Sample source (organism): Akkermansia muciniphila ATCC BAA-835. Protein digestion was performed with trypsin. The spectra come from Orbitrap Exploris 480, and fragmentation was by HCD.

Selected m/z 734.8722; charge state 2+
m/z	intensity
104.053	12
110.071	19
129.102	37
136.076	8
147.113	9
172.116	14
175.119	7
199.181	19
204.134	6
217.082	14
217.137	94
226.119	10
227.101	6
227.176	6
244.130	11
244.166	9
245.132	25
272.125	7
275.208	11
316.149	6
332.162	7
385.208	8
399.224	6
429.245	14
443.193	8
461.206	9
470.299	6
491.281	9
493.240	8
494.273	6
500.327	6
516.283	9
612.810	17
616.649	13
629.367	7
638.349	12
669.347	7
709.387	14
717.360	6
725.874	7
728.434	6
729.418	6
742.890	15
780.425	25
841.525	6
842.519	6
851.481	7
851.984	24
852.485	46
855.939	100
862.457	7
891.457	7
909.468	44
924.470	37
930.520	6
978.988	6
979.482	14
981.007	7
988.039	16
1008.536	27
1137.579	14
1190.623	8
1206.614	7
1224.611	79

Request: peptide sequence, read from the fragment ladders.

Neutral mass 1467.730 Da (precursor m/z 734.8722, 2+).

y ladder, starting at 19.018 for water plus a proton, read from the C-terminus:
y1 147.113: +128.095 = K
y2 275.208: +128.095 = K
y4 491.281: +216.073 = a gap, perhaps D + T, or E + S
y5 638.349: +147.068 = F
y6 709.387: +71.038 = A
y7 780.425: +71.038 = A
y8 909.468: +129.043 = E
y9 1008.536: +99.068 = V
y10 1137.579: +129.043 = E
y11 1224.611: +87.032 = S
Gap between the last y ion and the whole peptide (MH+): 244.13 = a gap, perhaps F + P, or L/I + M

b ladder (N-terminus first), start = proton (1.007):
b2 245.132: +244.125 = a gap, perhaps F + P, or L/I + M
b3 332.162: +87.030 = S
b4 461.206: +129.044 = E

Together the steps give <244.125>SEVEAAF<216.073>KK, with each open stretch written as its mass.

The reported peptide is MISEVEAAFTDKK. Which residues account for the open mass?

Gap 244.125 -> MI (244.125)
Gap 216.073 -> TD (216.075)
Whole peptide: calculated 1467.728 Da, measured 1467.730.

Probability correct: 99%
What each peak is: a2 217.137; y11 1224.611; y8 909.468; y1-H2O 129.102; y9 1008.536; y7 780.425; b2 245.132; y11++ 612.810; y6 709.387; y10 1137.579; int SE 217.082; imm M 104.053; y5 638.349; y2 275.208; int DK 244.130; y1 147.113; y4 491.281; b4 461.206; b4-H2O 443.193; y12++ 669.347; int EAA 272.125; b3 332.162; y8-H2O 891.457; int SEV 316.149